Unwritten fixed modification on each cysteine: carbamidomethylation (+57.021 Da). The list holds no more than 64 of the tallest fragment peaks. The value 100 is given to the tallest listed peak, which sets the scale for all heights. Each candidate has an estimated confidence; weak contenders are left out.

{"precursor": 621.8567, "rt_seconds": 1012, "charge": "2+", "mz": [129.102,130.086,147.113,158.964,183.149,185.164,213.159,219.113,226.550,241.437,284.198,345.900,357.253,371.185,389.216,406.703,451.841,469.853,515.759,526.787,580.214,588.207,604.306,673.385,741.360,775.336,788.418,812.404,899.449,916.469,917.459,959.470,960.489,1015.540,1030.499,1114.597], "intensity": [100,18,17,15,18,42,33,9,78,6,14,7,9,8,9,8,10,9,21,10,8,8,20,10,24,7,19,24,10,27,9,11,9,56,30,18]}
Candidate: KVVQDASTGPLK [0.99]
Mods: none; Molecular formula: C54H95N15O18; Monoisotopic mass: 1241.6980 Da; Bond coverage: 7 of 11; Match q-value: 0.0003; Protein: Glyceraldehyde-3-phosphate dehydrogenase (FOMPIDRAFT_1024445, S8FB90); Order taken from the database: A6-G9, P10-L11
Annotated peaks:
- 147.113: y1
- 357.253: y3
- 673.385: y7
- 788.418: y8
- 916.469: y9
- 1015.540: y10
- 1114.597: y11
- 129.102: y1-H2O
- 130.086: y1-NH3
- 899.449: y9-NH3
- 812.404: b8-NH3
- 406.703: b8-NH3++

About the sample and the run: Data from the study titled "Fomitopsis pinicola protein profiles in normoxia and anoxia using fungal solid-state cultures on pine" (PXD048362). Sample source (organism): Fomitopsis pinicola. The digesting enzyme was trypsin. Instrument: Orbitrap Exploris 480.